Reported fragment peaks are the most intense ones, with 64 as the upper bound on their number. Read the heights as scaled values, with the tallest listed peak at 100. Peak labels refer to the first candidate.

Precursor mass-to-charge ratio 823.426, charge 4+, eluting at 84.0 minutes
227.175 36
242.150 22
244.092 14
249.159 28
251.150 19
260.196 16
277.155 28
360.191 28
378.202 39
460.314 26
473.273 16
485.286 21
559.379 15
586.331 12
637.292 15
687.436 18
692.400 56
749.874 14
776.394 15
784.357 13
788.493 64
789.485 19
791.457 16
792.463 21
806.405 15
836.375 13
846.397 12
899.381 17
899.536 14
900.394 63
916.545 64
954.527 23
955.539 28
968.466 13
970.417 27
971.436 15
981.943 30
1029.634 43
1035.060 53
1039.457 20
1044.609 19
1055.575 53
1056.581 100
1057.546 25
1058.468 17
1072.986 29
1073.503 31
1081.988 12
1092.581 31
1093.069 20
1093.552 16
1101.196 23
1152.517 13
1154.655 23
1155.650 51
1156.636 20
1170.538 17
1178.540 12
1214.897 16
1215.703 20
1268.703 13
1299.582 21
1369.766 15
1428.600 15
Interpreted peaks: 251.150 [b2], 260.196 [y2], 460.314 [y4], 559.379 [y5], 637.292 [b5], 687.436 [y6], 784.357 [b6], 788.493 [y7], 836.375 [b14++], 899.381 [b7], 900.394 [b15++], 916.545 [y8], 970.417 [b8], 981.943 [b16++], 1029.634 [y9], 1039.457 [b9-H2O], 1072.986 [b18-H2O++], 1081.988 [b18++], 1152.517 [b10-H2O], 1170.538 [b10], 1299.582 [b11], 1428.600 [b12]
Sequence: HLQEEFDASLEEKDQYISVLQTQVSLLK
How sure: confident
Modified residues: none; Bonds covered: 19 of 27; From protein: Golgin subfamily A member 4 (GOLGA4, Q13439); Residues: 205-232; Species: Homo sapiens; Neutral mass: 3289.675 Da; Order taken from the database: H1-L2, Q3-E5, S9-L10, K13-D14, I17-S18, S25-L26, L27-K28
Likely co-fragmented peptide: LYTLVTYVPVTTFK [z=2] - 277.155 [b2], 378.202 [b3], 692.400 [y6], 954.527 [y8], 1055.575 [y9]

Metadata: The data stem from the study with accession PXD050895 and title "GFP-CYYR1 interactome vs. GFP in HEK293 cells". The origin of the sample is Homo sapiens. Enzyme: trypsin. For these measurements the instrument was Q Exactive HF-X and fragmentation was done by HCD.